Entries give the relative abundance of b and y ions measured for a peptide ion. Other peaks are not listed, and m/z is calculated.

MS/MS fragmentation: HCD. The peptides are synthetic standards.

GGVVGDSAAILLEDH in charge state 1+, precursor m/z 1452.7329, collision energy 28
	picco 156.077: 115 y1
	picco 271.104: 145 y2
	picco 400.146: 188 y3
	picco 485.235: 126 b6
	picco 513.230: 374 y4
	picco 572.267: 62 b7
	picco 626.314: 999 y5
	picco 643.305: 144 b8
	picco 714.342: 521 b9
	picco 739.398: 355 y6
	picco 810.436: 321 y7
	picco 827.426: 646 b10
	picco 881.473: 151 y8
	picco 940.510: 490 b11
	picco 968.505: 497 y9
	picco 1053.594: 261 b12
	picco 1083.532: 86 y10
	picco 1140.553: 210 y11
	picco 1182.636: 141 b13
	picco 1297.663: 197 b14

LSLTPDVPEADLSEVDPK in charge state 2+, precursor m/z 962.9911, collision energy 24
	picco 147.113: 26 y1
	picco 201.123: 128 b2
	picco 244.166: 392 y2
	picco 314.207: 121 b3
	picco 359.193: 69 y3
	picco 415.255: 546 b4
	picco 600.293: 45 y11++
	picco 674.336: 35 y6
	picco 726.403: 212 b7
	picco 755.867: 693 y14++
	picco 787.420: 54 y7
	picco 806.391: 218 y15++
	picco 862.933: 54 y16++
	picco 902.447: 46 y8
	picco 1199.579: 999 y11
	picco 1298.647: 73 y12
	picco 1510.727: 787 y14
	picco 1611.775: 37 y15
	picco 1681.817: 49 b16

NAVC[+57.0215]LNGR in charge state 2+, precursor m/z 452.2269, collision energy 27
	picco 175.119: 20 y1
	picco 186.087: 386 b2
	picco 232.140: 22 y2
	picco 285.156: 259 b3
	picco 310.153: 94 y5++
	picco 346.183: 128 y3
	picco 359.687: 110 y6++
	picco 395.205: 10 y7++
	picco 445.186: 16 b4
	picco 459.267: 250 y4
	picco 619.298: 999 y5
	picco 718.366: 694 y6
	picco 789.404: 47 y7

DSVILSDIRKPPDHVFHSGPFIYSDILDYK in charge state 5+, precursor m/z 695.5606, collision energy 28
	picco 147.113: 209 y1
	picco 203.066: 412 b2
	picco 302.135: 384 b3
	picco 310.176: 636 y2
	picco 415.219: 140 b4
	picco 425.203: 269 y3
	picco 508.750: 62 y8++
	picco 538.287: 410 y4
	picco 638.827: 91 y10++
	picco 651.371: 370 y5
	picco 682.025: 292 b18+++
	picco 687.353: 224 y11++
	picco 701.032: 77 b19+++
	picco 715.864: 67 y12++
	picco 718.891: 119 b13++
	picco 733.383: 94 b20+++
	picco 766.398: 500 y6
	picco 782.406: 441 b21+++
	picco 820.101: 76 b22+++
	picco 843.446: 64 b8
	picco 853.430: 999 y7
	picco 874.455: 78 b23+++
	picco 915.478: 58 y23+++
	picco 941.808: 68 b25+++
	picco 979.018: 135 b17++
	picco 979.503: 148 b26+++
	picco 982.831: 88 y25+++
	picco 1016.494: 646 y8
	picco 1019.507: 94 y17++
	picco 1020.526: 138 y26+++
	picco 1022.534: 302 b18++
	picco 1051.045: 92 b19++
	picco 1129.578: 202 y9
	picco 1173.105: 63 b21++
	picco 1276.646: 60 y10
	picco 1354.695: 43 b24++

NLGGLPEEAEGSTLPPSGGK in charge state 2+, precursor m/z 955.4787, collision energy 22
	picco 228.134: 56 b2
	picco 342.177: 239 b4
	picco 445.241: 80 y5
	picco 455.261: 340 b5
	picco 542.293: 885 y6
	picco 728.352: 418 y15++
	picco 784.894: 78 y16++
	picco 841.915: 186 y18++
	picco 1029.521: 63 y11
	picco 1100.558: 98 y12
	picco 1368.664: 320 b14
	picco 1455.696: 999 y15

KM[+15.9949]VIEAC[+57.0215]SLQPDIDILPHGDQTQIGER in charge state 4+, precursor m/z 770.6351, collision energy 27
	picco 175.119: 42 y1
	picco 344.689: 51 b6++
	picco 361.183: 34 y3
	picco 375.206: 31 b3
	picco 424.704: 15 b7++
	picco 468.220: 61 b8++
	picco 488.290: 56 b4
	picco 524.762: 24 b9++
	picco 570.773: 32 y10++
	picco 588.791: 49 b10++
	picco 617.333: 85 b5
	picco 619.300: 163 y11++
	picco 635.322: 397 y17+++
	picco 675.842: 83 y12++
	picco 688.370: 91 b6
	picco 694.831: 18 b12++
	picco 703.373: 24 y6
	picco 732.384: 79 y13++
	picco 789.897: 109 y14++
	picco 831.432: 37 y7
	picco 846.439: 139 y15++
	picco 848.400: 74 b7
	picco 864.750: 63 y23+++
	picco 869.424: 26 b23+++
	picco 903.953: 54 y16++
	picco 935.432: 217 b8
	picco 952.479: 999 y17++
	picco 1003.480: 67 y9
	picco 1016.508: 57 y18++
	picco 1048.517: 91 b9
	picco 1176.575: 97 b10
	picco 1237.592: 256 y11
	picco 1239.604: 53 b22++
	picco 1350.676: 28 y12